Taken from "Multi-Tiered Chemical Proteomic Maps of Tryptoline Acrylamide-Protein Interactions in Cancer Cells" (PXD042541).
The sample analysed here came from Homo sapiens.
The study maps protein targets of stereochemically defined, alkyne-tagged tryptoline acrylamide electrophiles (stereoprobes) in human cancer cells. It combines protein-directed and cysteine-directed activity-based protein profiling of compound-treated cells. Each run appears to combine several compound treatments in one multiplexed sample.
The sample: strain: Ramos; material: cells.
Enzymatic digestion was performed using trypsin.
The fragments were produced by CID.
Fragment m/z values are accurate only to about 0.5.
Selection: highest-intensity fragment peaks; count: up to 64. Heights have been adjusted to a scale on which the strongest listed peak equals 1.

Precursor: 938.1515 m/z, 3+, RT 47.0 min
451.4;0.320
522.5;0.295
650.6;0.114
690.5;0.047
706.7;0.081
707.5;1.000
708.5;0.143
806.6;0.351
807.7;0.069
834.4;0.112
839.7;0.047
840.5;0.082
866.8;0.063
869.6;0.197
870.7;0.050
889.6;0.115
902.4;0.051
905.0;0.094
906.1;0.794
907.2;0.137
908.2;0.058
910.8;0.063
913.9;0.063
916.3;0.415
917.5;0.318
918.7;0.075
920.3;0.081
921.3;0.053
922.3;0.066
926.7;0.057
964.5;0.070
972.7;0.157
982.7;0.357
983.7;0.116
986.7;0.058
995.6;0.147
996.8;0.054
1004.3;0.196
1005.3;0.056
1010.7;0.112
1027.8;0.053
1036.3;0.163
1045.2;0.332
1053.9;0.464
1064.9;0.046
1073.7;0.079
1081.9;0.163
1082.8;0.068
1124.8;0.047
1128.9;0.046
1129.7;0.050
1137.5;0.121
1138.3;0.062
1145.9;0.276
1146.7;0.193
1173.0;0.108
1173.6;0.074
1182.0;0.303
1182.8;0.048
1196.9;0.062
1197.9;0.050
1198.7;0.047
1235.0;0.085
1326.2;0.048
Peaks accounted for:
m/z 451.4: y1
m/z 522.5: y2
m/z 650.6: y3
m/z 690.5: y4-NH3
m/z 707.5: y4
m/z 708.5: y4 isotope
m/z 806.6: y5
m/z 807.7: y5 isotope
m/z 834.4: y12++
m/z 866.8: b15++
m/z 869.6: b8
m/z 870.7: b8 isotope
m/z 905.0: y21+++
m/z 916.3: y13++
m/z 972.7: y14++
m/z 982.7: b9
m/z 983.7: b9 isotope
m/z 1004.3: b17++
m/z 1053.9: b18++
m/z 1081.9: y7 or b19++
m/z 1182.0: b21++
m/z 1235.0: y19++
Peptide matches:
  TSRPENAIIYNNNEDFQVGQAK(+304.21): confident
Mods: a TMTpro tag on K22
Chemical formula: C115[13C]7H191N33[15N]2O41
Calculated mass: 2811.4112 Da
Intensity explained: 53%
Backbone bonds with an ion: 11 of 21
Source protein: Transketolase (TKT, P29401)
Protein positions: 472-493
Measured neutral mass: 2811.433 Da